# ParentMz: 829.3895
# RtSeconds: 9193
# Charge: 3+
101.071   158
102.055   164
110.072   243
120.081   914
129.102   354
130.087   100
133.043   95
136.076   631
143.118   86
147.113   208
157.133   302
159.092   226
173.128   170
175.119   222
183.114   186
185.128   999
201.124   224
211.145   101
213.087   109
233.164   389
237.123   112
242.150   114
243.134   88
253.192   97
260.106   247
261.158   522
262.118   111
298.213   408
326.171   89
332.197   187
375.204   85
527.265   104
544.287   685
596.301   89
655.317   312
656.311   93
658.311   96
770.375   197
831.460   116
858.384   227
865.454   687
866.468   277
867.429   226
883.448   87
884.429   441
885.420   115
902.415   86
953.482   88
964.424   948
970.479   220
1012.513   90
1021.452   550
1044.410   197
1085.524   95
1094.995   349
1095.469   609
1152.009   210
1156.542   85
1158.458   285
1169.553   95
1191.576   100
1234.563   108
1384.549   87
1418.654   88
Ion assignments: {"E immonium": 102.055, "F immonium": 120.081, "y1-H2O": 129.102, "y1-NH3": 130.087, "C(cam) immonium": 133.043, "y1": 147.113, "a2": 157.133, "W immonium": 159.092, "b2": 185.128, "int PD": 213.087, "int VC[Carbamidomethyl]": 260.106, "y2": 261.158, "int FN": 262.118, "b3": 298.213, "int ALF": 332.197, "int LFN": 375.204, "y4-NH3": 527.265, "y4": 544.287, "y5-H2O": 655.317, "y5-NH3": 656.311, "y6": 770.375, "y13²⁺": 858.384, "y7": 884.429, "y15²⁺": 964.424, "y16²⁺": 1021.452}
Matches: {"LALFNPDVC[Carbamidomethyl]WDRN[Deamidated]NPEPWNK": "toss-up, 60%", "LALFNPDVC[Carbamidomethyl]WDRNN[Deamidated]PEPWNK": "toss-up, 40%"}
Neutral mass: 2485.147 Da

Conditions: Sample source (organism): Homo sapiens. Sample details: material: FFPE prostate tissue; extract: whole cell protein extract; method: super-SILAC spike-in, SAX fractionation, Q Exactive. Digest: trypsin. The experiment used HCD for fragmentation.